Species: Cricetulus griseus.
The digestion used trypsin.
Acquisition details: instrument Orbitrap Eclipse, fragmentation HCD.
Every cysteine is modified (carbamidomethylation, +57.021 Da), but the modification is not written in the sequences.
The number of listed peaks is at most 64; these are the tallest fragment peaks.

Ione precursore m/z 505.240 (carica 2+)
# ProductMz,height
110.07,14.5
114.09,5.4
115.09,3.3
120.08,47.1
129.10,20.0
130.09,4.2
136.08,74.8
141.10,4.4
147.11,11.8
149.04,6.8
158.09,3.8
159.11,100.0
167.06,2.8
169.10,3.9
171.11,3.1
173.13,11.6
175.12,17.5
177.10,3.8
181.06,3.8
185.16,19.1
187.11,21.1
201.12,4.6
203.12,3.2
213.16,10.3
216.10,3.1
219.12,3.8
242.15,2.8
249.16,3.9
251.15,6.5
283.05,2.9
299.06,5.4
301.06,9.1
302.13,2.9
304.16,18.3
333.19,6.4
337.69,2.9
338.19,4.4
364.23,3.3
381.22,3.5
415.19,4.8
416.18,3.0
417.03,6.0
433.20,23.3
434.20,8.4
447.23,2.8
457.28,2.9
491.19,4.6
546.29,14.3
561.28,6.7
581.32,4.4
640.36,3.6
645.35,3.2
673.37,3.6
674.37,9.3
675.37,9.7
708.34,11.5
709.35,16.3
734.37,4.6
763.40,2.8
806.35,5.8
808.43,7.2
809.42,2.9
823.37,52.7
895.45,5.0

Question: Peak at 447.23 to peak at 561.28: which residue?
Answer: Gap of 114.05 observed, consistent with residue mass 114.04 for asparagine (N).

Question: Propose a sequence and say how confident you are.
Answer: SVDFNNWK
ID confidence: 99%
Close rivals: n/a

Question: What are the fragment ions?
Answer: 147.11 y1, 333.19 y2, 447.23 y3, 561.28 y4, 708.34 y5, 823.37 y6, 187.11 b2, 302.13 b3, 129.10 y1-H2O, 130.09 y1-NH3, 806.35 y6-NH3, 169.10 b2-H2O, 159.11 a2, 491.19 int DFNN, 120.08 imm F

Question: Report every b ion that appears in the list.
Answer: b2 and b3.

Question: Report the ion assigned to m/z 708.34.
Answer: m/z 708.34, ion y5, the last 5 residues (FNNWK), charge 1+.